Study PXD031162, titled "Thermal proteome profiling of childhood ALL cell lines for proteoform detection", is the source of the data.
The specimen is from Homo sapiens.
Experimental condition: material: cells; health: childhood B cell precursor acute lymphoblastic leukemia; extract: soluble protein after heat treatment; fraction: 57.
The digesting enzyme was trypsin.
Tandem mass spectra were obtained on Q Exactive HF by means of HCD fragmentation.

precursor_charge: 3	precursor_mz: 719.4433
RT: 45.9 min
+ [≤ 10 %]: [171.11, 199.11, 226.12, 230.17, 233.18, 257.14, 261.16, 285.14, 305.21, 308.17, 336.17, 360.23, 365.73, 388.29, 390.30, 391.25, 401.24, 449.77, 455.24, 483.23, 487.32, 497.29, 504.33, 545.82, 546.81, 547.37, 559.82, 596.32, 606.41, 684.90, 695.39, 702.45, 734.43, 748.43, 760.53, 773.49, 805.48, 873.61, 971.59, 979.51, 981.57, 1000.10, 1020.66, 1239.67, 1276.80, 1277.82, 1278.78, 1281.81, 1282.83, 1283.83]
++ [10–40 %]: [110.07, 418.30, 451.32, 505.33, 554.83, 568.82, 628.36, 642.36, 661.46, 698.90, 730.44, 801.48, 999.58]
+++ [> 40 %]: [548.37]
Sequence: (+304.21)-ISPQAPTHFLVIPK(+304.21)
Confidence: confident, 99%
Mods: a TMTpro tag on the N-terminus and a TMTpro tag on K14 | Monoisotopic mass: 2155.3014 Da | Precursor error: +3.1 ppm | Share of listed intensity explained: 80% | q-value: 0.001 | Species: Homo sapiens | Neutral mass: 2155.308 Da | Specificity: one end was not made by the enzyme | Order not fixed by the main ion series: P3-Q4, P6-T7
Assigned peaks: 451.32 [y1]; 548.37 [y2]; 661.46 [y3]; 760.53 [y4]; 873.61 [y5]; 418.30 [b1]; 505.33 [b2]; 730.44 [b4]; 801.48 [b5]; 999.58 [b7]; 568.82 [b8^2+]; 642.36 [b9^2+]; 698.90 [b10^2+]; 748.43 [b11^2+]; 487.32 [b2-H2O]; 981.57 [b7-H2O]; 559.82 [b8-H2O^2+]; 390.30 [a1]; 702.45 [a4]; 773.49 [a5]; 971.59 [a7]; 171.11 [internal PT-CO]; 199.11 [internal PT]; 226.12 [internal PQ]; 257.14 [internal HF-CO]; 261.16 [internal FL]; 285.14 [internal HF]; 336.17 [internal PTH]; 360.23 [internal FLV]; 483.23 [internal PTHF]; 497.29 [internal HFLV]; 596.32 [internal PTHFL]; 695.39 [internal PTHFLV]; 110.07 [H immonium]; 305.21 [tag ion]